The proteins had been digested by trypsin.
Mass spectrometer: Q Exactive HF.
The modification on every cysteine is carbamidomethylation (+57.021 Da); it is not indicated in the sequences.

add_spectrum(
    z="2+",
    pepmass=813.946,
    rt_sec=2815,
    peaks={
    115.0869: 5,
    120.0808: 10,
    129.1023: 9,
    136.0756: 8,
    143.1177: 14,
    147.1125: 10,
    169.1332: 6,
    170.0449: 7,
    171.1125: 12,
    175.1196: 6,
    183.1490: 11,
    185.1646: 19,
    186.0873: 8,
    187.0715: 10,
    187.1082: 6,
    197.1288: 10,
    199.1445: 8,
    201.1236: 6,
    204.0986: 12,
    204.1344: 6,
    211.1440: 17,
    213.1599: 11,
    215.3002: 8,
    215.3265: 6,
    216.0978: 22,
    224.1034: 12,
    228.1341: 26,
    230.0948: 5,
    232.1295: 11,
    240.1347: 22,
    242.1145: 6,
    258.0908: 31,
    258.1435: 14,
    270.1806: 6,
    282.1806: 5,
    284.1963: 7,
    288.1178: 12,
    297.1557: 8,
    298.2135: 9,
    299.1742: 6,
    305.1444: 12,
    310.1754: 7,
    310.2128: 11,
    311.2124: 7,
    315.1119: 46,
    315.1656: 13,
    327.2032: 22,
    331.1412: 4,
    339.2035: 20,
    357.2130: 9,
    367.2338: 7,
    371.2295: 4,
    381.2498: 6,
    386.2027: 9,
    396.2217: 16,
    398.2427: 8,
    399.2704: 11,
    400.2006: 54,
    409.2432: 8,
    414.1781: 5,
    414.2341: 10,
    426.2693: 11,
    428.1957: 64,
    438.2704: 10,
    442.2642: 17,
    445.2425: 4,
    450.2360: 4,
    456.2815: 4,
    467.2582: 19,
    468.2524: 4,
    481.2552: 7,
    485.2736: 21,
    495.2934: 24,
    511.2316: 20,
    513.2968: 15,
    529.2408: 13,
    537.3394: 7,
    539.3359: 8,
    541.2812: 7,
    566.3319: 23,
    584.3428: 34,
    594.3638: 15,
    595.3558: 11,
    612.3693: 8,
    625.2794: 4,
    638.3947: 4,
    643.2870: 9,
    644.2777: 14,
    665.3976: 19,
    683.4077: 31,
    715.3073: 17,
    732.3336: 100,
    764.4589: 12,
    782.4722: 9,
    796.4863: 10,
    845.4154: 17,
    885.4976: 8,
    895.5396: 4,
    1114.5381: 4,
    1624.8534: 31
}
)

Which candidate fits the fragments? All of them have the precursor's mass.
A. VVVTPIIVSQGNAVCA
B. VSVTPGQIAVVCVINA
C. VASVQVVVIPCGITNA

Option C, VASVQVVVIPCGITNA.

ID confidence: confident
Explained peaks:
| m/z | ion |
|---|---|
| 732.3336 | y7 |
| 428.1957 | internal IPCG |
| 315.1119 | internal PCG |
| 584.3428 | b6 |
| 683.4077 | b7 |
| 566.3319 | b6-H2O |
| 327.2032 | internal VQV |
| 240.1347 | b3-H2O |
| 485.2736 | b5 |
| 339.2035 | b4-H2O |
| 467.2582 | b5-H2O |
| 665.3976 | b7-H2O |
| 715.3073 | y7-NH3 |
| 845.4154 | y8 |
| 143.1177 | a2 |
| 258.1435 | b3 |
| 315.1656 | internal SVQ |
| 529.2408 | internal PCGIT |
| 764.4589 | b8-H2O |
| 171.1125 | b2 |
| 204.0986 | y2 |
| 288.1178 | y3-NH3 |
| 305.1444 | y3 |
| 310.2128 | internal VIP |
| 426.2693 | internal VQVV |
| 187.0715 | y2-NH3 |
| 414.2341 | internal SVQV |
| 782.4722 | b8 |
| 386.2027 | internal ASVQ |
| 357.2130 | b4 |
| 643.2870 | internal PCGITN |
| 298.2135 | internal VVV |
| 186.0873 | y2-H2O |
| 297.1557 | internal SVQ-H2O |
| 468.2524 | b5-NH3 |
| 331.1412 | internal CGI |